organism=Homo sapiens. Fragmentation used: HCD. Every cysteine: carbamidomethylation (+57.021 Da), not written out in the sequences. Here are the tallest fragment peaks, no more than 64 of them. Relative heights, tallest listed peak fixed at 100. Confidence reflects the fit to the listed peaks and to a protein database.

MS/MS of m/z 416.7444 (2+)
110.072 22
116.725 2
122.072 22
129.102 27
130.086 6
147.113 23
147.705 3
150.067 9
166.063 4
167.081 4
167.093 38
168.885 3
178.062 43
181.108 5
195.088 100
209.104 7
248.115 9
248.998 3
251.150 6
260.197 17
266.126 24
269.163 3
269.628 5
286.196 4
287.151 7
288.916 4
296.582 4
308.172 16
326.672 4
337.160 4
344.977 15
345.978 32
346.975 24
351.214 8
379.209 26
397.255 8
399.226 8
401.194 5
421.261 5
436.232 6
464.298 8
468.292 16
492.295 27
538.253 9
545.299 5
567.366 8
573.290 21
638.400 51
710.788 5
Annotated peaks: 147.113: y1 +K, 260.197: y2 +L, 397.255: y3 +H, 468.292: y4 +A, 567.366: y5 +V, 638.400: y6 +A, 195.088: b2 +GH, 266.126: b3 +A, 436.232: b5 +VA, 573.290: b6 +H, 287.151: b6^2, 129.102: y1-H2O, 130.086: y1-NH3, 248.115: b3-H2O, 167.093: a2, 545.299: a6, 181.108: int(HA-CO), 209.104: int(HA), 251.150: int(HL), 308.172: int(HAV), 379.209: int(HAVA), 110.072: imm. H
Match: GHAVAHLK
Reliability: 99%
Also possible: none found
PTMs: none; Formula: C37H61N13O9; Calculated mass: 831.4715 Da; Precursor error: +3.3 ppm; Cleavages seen: 6 of 7; From protein: Interferon-induced protein with tetratricopeptide repeats 2 (IFIT2, P09913); Protein's organism: Homo sapiens; Residues the ladder does not order: G1-H2